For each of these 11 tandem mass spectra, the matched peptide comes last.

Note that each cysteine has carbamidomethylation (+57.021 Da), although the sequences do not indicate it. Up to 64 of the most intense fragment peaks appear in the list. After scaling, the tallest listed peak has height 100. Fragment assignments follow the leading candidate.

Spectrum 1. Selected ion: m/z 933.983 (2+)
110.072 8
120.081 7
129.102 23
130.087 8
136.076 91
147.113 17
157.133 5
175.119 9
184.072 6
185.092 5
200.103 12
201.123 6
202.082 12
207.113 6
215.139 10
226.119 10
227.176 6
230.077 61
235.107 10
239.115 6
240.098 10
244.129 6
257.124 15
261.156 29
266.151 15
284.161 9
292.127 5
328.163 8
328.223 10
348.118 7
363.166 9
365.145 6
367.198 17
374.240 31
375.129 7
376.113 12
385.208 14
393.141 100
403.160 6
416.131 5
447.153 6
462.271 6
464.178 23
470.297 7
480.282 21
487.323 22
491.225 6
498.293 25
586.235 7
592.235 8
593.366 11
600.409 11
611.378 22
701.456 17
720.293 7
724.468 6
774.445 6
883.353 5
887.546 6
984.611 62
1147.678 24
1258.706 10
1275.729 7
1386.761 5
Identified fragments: [(129.10, "y1-H2O"), (130.09, "y1-NH3"), (136.08, "Y immonium"), (147.11, "y1"), (185.09, "int. PS"), (200.10, "int. AQ"), (201.12, "int. VT"), (202.08, "a2"), (207.11, "int. YA-CO"), (215.14, "int. TL"), (227.18, "int. LI"), (230.08, "b2"), (235.11, "int. YA"), (244.13, "y2-NH3"), (257.12, "int. QQ"), (261.16, "y2"), (266.15, "int. PSV-H2O"), (284.16, "int. PSV"), (292.13, "int. QY"), (328.16, "int. AQQ"), (328.22, "int. TLI"), (363.17, "int. YAQ"), (365.15, "a3"), (374.24, "y3"), (375.13, "b3-H2O"), (376.11, "b3-NH3"), (385.21, "int. PSVT"), (393.14, "b3"), (447.15, "b4-NH3"), (464.18, "b4"), (470.30, "y4-NH3"), (487.32, "y4"), (491.23, "int. YAQQ"), (498.29, "int. PSVTL"), (592.24, "b5"), (600.41, "y5"), (611.38, "int. PSVTLI"), (701.46, "y6"), (720.29, "b6"), (883.35, "b7"), (984.61, "y9"), (1147.68, "y10"), (1258.71, "y11-NH3"), (1275.73, "y11"), (1386.76, "y12-NH3")]
Sequence: NDYAQQYPSVTLILNK (very high)
Share of listed intensity explained: 84%
Cleavages seen: 12 of 15

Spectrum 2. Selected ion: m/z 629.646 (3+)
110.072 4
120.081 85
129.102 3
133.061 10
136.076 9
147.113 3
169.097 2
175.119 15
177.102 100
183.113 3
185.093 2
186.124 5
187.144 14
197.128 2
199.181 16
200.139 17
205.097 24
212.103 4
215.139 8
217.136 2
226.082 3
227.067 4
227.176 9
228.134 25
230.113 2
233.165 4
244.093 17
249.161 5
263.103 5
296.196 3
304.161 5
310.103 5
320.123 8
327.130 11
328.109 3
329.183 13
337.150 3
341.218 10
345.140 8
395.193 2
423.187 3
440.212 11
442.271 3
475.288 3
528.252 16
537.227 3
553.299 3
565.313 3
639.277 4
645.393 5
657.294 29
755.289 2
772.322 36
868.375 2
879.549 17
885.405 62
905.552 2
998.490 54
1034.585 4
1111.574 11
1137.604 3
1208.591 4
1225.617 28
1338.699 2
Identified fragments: [(110.07, "H immonium"), (120.08, "F immonium"), (175.12, "y1"), (177.10, "a2"), (187.14, "int. TI-CO"), (197.13, "int. TI-H2O"), (199.18, "int. II-CO"), (200.14, "int. IN-CO"), (205.10, "b2"), (212.10, "int. QT-H2O"), (215.14, "int. TI"), (227.18, "int. II"), (228.13, "int. IN"), (230.11, "int. QT"), (244.09, "int. DQ"), (263.10, "int. FD"), (304.16, "y2"), (320.12, "b3"), (327.13, "int. DQT-H2O"), (329.18, "int. TIN"), (341.22, "int. INI"), (345.14, "int. DQT"), (528.25, "y4"), (657.29, "y5"), (755.29, "y6-NH3"), (772.32, "y6"), (868.38, "y7-NH3"), (885.41, "y7"), (998.49, "y8"), (1111.57, "y9"), (1208.59, "y10-NH3"), (1225.62, "y10"), (1338.70, "y11")]
Sequence: GFDQTINIILDESHER (very high)
Share of listed intensity explained: 82%
Cleavages seen: 12 of 15

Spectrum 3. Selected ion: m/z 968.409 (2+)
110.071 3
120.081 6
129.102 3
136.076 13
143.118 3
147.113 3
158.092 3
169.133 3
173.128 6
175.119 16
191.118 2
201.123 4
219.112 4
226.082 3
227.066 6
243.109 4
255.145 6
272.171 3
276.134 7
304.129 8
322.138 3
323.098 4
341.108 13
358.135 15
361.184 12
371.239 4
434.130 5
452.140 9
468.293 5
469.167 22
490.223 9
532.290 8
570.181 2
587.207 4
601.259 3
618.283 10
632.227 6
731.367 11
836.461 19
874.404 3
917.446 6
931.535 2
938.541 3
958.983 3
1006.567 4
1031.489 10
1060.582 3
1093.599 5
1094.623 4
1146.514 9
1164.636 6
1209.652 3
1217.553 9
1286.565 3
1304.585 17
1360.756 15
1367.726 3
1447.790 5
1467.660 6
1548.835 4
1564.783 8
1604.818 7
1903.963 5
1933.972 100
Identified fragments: [(136.08, "Y immonium"), (158.09, "y1-NH3"), (175.12, "y1"), (227.07, "b2"), (304.13, "int. YSA-H2O"), (322.14, "int. YSA"), (323.10, "b3-H2O"), (341.11, "b3"), (358.14, "int. DNQ"), (361.18, "y3"), (452.14, "b4-NH3"), (469.17, "b4"), (490.22, "y4"), (601.26, "y5-NH3"), (618.28, "y5"), (632.23, "b5"), (731.37, "y6"), (917.45, "y7"), (1031.49, "y8"), (1146.51, "y9"), (1217.55, "y10"), (1286.57, "y11-H2O"), (1304.59, "y11"), (1467.66, "y12")]
Sequence: [Gln->pyro-Glu]-QDNQYSADNWLQEGER (very high)
Share of listed intensity explained: 43%
Cleavages seen: 13 of 15

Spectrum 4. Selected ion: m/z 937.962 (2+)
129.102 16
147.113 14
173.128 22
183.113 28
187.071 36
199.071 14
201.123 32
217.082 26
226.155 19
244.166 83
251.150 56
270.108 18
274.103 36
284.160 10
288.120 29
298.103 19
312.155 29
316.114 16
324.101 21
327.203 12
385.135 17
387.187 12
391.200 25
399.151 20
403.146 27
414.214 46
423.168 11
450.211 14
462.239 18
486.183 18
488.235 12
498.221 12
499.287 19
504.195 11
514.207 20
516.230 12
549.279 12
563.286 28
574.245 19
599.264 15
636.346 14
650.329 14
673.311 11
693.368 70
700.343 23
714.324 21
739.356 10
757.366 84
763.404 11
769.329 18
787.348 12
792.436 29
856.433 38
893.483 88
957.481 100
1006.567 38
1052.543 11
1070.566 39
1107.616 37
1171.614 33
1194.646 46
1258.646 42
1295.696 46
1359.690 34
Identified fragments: [(129.10, "y1-H2O"), (147.11, "y1"), (173.13, "a2"), (183.11, "b2-H2O"), (187.07, "int. EG"), (199.07, "int. SE-H2O"), (201.12, "b2"), (217.08, "int. SE"), (226.16, "y2-H2O"), (244.17, "y2"), (270.11, "int. GET-H2O"), (274.10, "int. SEG"), (288.12, "int. GET"), (298.10, "int. EGE-H2O"), (312.16, "b3-H2O"), (316.11, "int. EGE"), (327.20, "y3-CH4SO"), (387.19, "b4"), (391.20, "y3"), (403.15, "int. SEGE"), (462.24, "y4"), (488.24, "a5"), (498.22, "b5-H2O"), (499.29, "y5-CH4SO"), (516.23, "b5"), (563.29, "y5"), (599.26, "b6-H2O"), (636.35, "y6-CH4SO"), (693.37, "y7-CH4SO"), (700.34, "y6"), (739.36, "y7-H2O"), (757.37, "y7"), (787.35, "b8-H2O"), (792.44, "y8-CH4SO"), (856.43, "y8"), (893.48, "y9-CH4SO"), (957.48, "y9"), (1006.57, "y10-CH4SO"), (1070.57, "y10"), (1107.62, "y11-CH4SO"), (1171.61, "y11"), (1194.65, "y12-CH4SO"), (1258.65, "y12"), (1295.70, "y13-CH4SO"), (1359.69, "y13")]
Sequence: LSEGETSTITVGHTAM[Oxidation]PK (very high)
Share of listed intensity explained: 80%
Cleavages seen: 15 of 17

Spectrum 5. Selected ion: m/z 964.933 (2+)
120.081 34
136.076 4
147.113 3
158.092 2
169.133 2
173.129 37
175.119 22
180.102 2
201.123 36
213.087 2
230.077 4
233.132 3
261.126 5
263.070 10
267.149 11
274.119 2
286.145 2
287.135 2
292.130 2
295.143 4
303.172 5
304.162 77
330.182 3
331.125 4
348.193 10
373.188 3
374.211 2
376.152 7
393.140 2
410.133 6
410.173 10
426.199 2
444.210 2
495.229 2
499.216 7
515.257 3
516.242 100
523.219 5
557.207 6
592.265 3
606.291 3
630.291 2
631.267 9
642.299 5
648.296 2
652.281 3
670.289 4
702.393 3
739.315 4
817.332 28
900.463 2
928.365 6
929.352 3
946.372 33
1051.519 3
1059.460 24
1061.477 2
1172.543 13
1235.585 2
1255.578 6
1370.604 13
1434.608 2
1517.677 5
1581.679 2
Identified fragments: [(120.08, "F immonium"), (158.09, "y1-NH3"), (173.13, "a2"), (175.12, "y1"), (201.12, "b2"), (213.09, "int. DP"), (233.13, "int. M[Oxidation]L-CO"), (261.13, "int. M[Oxidation]L"), (263.07, "int. DM[Oxidation]"), (267.15, "int. FF-CO"), (287.14, "y2-NH3"), (295.14, "int. FF"), (304.16, "y2"), (330.18, "b3-H2O"), (348.19, "b3"), (374.21, "int. M[Oxidation]LI"), (376.15, "int. DM[Oxidation]L"), (410.17, "int. FFD"), (499.22, "y4-NH3"), (516.24, "y4"), (523.22, "int. FDM[Oxidation]L"), (557.21, "int. FFDM[Oxidation]"), (631.27, "y5"), (739.32, "b6-H2O"), (817.33, "y7"), (928.37, "y8-H2O"), (929.35, "y8-NH3"), (946.37, "y8"), (1059.46, "y9"), (1172.54, "y10"), (1255.58, "y11-CH4SO"), (1370.60, "y12-CH4SO"), (1434.61, "y12"), (1517.68, "y13-CH4SO"), (1581.68, "y13")]
Sequence: TVFFDM[Oxidation]LIEGEDPDER (very high)
Share of listed intensity explained: 87%
Cleavages seen: 11 of 15

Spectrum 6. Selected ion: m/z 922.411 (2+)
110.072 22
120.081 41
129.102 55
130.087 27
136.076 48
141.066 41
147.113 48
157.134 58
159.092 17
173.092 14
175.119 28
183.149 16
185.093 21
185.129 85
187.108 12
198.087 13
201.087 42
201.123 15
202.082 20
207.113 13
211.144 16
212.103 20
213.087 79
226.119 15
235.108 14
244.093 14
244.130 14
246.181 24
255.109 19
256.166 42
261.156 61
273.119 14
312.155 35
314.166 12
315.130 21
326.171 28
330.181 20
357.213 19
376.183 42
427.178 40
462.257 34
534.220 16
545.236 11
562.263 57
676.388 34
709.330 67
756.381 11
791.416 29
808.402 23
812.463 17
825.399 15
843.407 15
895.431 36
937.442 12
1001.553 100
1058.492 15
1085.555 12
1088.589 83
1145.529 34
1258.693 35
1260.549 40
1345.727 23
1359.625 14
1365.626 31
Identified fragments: [(120.08, "F immonium"), (129.10, "y1-H2O"), (130.09, "y1-NH3"), (136.08, "Y immonium"), (141.07, "b2-H2O"), (147.11, "y1"), (159.09, "W immonium"), (244.13, "y2-NH3"), (255.11, "b3-H2O"), (261.16, "y2"), (273.12, "b3"), (312.16, "int. PDV"), (376.18, "y3"), (545.24, "y4-NH3"), (562.26, "y4"), (709.33, "y5"), (808.40, "y6"), (895.43, "y7"), (1058.49, "y8"), (1145.53, "y9"), (1260.55, "y10"), (1359.63, "y11")]
Sequence: GTNPDVDSYSVFWDNK (very high)
Share of listed intensity explained: 39%
Cleavages seen: 12 of 15

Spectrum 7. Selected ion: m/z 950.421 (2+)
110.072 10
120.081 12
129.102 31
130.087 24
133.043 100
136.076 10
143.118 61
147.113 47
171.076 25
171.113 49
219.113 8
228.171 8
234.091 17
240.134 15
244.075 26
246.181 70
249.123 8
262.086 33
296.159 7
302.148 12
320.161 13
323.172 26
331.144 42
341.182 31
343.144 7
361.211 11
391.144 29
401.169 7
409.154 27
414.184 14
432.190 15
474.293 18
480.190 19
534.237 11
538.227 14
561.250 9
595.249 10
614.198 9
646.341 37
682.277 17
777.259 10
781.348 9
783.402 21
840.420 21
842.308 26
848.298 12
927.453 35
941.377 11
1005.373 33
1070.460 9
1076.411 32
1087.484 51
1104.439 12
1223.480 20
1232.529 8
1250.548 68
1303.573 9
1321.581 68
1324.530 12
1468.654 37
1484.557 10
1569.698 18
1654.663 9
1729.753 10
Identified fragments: [(110.07, "H immonium"), (120.08, "F immonium"), (129.10, "y1-H2O"), (130.09, "y1-NH3"), (133.04, "C(cam) immonium"), (136.08, "Y immonium"), (143.12, "a2"), (147.11, "y1"), (171.11, "b2"), (219.11, "int. FA"), (228.17, "y2-H2O"), (234.09, "int. CT-CO"), (244.08, "int. CT-H2O"), (246.18, "y2"), (249.12, "int. TF"), (262.09, "int. CT"), (302.15, "int. TFA-H2O"), (320.16, "int. TFA"), (331.14, "b3"), (361.21, "y3"), (391.14, "int. CTF-H2O"), (401.17, "int. GDLD"), (409.15, "int. CTF"), (414.18, "b4-H2O"), (432.19, "b4"), (474.29, "y4"), (480.19, "int. CTFA"), (561.25, "b5-H2O"), (646.34, "y6"), (783.40, "y7"), (840.42, "y8"), (927.45, "y9"), (1070.46, "y10-NH3"), (1087.48, "y10"), (1232.53, "y11-H2O"), (1250.55, "y11"), (1303.57, "y12-H2O"), (1321.58, "y12"), (1468.65, "y13"), (1569.70, "y14"), (1654.66, "b15")]
Sequence: AVCTFAYCSGHGDLDVK (very high)
Share of listed intensity explained: 75%
Cleavages seen: 14 of 16

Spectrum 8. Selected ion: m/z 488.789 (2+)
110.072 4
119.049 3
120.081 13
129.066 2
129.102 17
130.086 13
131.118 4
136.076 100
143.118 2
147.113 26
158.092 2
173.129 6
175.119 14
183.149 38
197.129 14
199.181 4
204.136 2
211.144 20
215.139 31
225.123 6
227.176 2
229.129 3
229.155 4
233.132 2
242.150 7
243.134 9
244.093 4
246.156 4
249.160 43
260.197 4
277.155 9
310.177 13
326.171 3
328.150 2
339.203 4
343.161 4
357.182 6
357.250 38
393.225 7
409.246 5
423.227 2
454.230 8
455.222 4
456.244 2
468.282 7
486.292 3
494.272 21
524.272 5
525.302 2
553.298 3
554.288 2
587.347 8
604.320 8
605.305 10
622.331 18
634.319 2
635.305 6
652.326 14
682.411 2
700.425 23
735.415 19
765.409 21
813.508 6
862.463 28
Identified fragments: [(129.10, "y1-H2O"), (130.09, "y1-NH3"), (136.08, "Y immonium"), (147.11, "y1"), (249.16, "a2"), (260.20, "y2"), (277.16, "b2"), (328.15, "int. TEP"), (357.25, "y3"), (468.28, "y4-H2O"), (486.29, "y4"), (682.41, "y6-H2O"), (700.43, "y6"), (813.51, "y7")]
Sequence: YLLTEPIK (very high)
Share of listed intensity explained: 41%
Cleavages seen: 6 of 7

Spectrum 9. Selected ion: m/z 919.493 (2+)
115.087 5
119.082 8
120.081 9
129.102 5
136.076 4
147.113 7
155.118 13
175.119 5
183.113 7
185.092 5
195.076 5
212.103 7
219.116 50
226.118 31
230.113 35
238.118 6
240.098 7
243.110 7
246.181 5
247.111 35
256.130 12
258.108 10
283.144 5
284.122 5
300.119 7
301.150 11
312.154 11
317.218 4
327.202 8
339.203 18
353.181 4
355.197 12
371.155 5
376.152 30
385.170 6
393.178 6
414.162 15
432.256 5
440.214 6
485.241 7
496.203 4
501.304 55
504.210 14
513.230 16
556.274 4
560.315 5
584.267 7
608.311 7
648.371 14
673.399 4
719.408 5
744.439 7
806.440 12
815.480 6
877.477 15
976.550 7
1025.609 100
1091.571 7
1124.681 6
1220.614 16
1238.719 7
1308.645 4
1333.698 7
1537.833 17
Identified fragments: [(175.12, "y1"), (212.10, "b2-H2O"), (230.11, "b2"), (238.12, "int. APS-H2O"), (256.13, "int. APS"), (284.12, "b3-NH3"), (300.12, "int. PSD"), (301.15, "b3"), (371.16, "int. APSD"), (414.16, "int. PSDN"), (432.26, "y4"), (513.23, "int. PSDNV"), (560.32, "y5"), (673.40, "y6"), (744.44, "y7"), (815.48, "y8"), (1025.61, "y10"), (1124.68, "y11"), (1238.72, "y12"), (1537.83, "y15")]
Sequence: TQAPSDNVPLAAIQGLSR (very high)
Share of listed intensity explained: 36%
Cleavages seen: 11 of 17

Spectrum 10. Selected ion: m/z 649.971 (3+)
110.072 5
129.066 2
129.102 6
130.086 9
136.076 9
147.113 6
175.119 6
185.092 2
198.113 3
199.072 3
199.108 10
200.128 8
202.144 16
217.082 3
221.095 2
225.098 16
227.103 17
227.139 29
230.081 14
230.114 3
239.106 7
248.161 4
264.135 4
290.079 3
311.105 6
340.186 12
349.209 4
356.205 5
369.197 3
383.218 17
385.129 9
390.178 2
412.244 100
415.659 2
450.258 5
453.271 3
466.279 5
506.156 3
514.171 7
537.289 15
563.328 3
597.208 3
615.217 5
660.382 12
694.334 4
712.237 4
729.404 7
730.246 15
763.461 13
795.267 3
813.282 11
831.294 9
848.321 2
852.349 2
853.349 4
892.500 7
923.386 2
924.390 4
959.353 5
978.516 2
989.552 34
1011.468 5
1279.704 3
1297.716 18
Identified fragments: [(110.07, "H immonium"), (129.10, "y1-H2O"), (130.09, "y1-NH3"), (147.11, "y1"), (225.10, "b2"), (248.16, "y2"), (340.19, "int. PEL"), (349.21, "y3"), (385.13, "b3"), (450.26, "y4"), (453.27, "int. PELI"), (506.16, "int. CETD"), (514.17, "b4"), (537.29, "y5"), (597.21, "b5-H2O"), (615.22, "b5"), (712.24, "b6-H2O"), (730.25, "b6"), (763.46, "y7"), (813.28, "b7-H2O"), (831.29, "b7"), (892.50, "y8"), (959.35, "b8"), (989.55, "y9")]
Sequence: SHCETDTQPELISTTTK (very high)
Share of listed intensity explained: 37%
Cleavages seen: 14 of 16

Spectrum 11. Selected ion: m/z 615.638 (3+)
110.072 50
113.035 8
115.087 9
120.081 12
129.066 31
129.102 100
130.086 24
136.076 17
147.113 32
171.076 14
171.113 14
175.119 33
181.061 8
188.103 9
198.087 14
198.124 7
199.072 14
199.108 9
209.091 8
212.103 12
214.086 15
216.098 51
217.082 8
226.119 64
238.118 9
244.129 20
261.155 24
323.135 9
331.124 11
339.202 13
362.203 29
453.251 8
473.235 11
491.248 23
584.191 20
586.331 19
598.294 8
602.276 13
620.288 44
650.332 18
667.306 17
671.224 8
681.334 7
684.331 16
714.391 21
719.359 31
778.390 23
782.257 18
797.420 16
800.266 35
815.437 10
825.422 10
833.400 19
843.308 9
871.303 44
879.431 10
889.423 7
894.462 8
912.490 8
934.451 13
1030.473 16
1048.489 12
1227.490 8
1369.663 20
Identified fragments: [(129.10, "y1-H2O"), (130.09, "y1-NH3"), (147.11, "y1"), (188.10, "a2"), (198.09, "b2-H2O"), (199.07, "b2-NH3"), (216.10, "b2"), (244.13, "y2-NH3"), (261.16, "y2"), (331.12, "b3"), (339.20, "int. PQI"), (362.20, "y3"), (473.24, "y4-H2O"), (491.25, "y4"), (602.28, "y5-H2O"), (620.29, "y5"), (667.31, "b6-NH3"), (684.33, "b6"), (719.36, "y6"), (797.42, "b7"), (833.40, "y7"), (934.45, "y8"), (1030.47, "y9-H2O"), (1048.49, "y9"), (1369.66, "y12-NH3")]
Sequence: TNDKPQINTNVEETNK (very high)
Share of listed intensity explained: 48%
Cleavages seen: 12 of 15

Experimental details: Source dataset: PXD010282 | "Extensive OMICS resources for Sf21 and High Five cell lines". Species listed for the study: Spodoptera frugiperda and Trichoplusia ni. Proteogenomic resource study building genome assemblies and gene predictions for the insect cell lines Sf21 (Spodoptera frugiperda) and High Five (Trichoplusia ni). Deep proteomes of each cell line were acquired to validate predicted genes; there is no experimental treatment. Proteins were cut into peptides with trypsin. Processing: isotope clusters collapsed and converted to charge 1; other peaks left as measured.